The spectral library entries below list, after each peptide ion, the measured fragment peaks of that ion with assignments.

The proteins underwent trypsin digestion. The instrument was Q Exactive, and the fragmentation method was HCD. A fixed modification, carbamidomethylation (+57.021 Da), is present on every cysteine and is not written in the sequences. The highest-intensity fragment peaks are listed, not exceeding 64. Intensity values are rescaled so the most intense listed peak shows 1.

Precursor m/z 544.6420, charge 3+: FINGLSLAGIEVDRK
113.059=0.034
120.072=0.027
120.080=0.355 [immonium F]
123.080=0.033
125.059=0.017
129.102=0.024 [y1-H2O]
136.075=0.045
139.074=0.017
143.117=0.032
153.091=0.021
153.127=0.017
171.113=0.029
172.071=0.060
173.128=0.036
174.054=0.019
175.119=0.030
184.975=0.021
187.143=0.044
198.148=0.703
201.123=0.037
215.141=0.026
216.159=0.108
233.164=0.372 [a2]
233.186=0.041
250.980=0.023
255.788=0.018
261.158=0.062 [b2]
262.154=0.043
268.978=0.037
276.137=0.195
285.155=0.101 [internal ING]
288.087=0.033
303.212=0.061 [y2]
329.000=0.043
329.153=0.033
353.218=0.042
354.176=0.064
359.203=0.027
372.185=0.039 [internal NGLS]
418.237=0.028 [y3]
427.076=0.023
437.261=0.028
444.249=0.041 [y8^2+]
455.268=1.000
455.333=0.042
517.306=0.083 [y4]
629.358=0.054 [y12^2+]
646.349=0.168 [y5]
647.342=0.035
671.333=0.026
686.381=0.073 [y13^2+]
688.362=0.038
699.400=0.030
709.403=0.030
759.418=0.049
760.392=0.026
798.478=0.041
799.461=0.036
816.454=0.304 [b8]
887.493=0.291 [y8]
1000.577=0.101 [y9]
1087.607=0.210 [y10]
1357.369=0.031
1617.931=0.033
Estimated confidence: confident, 99%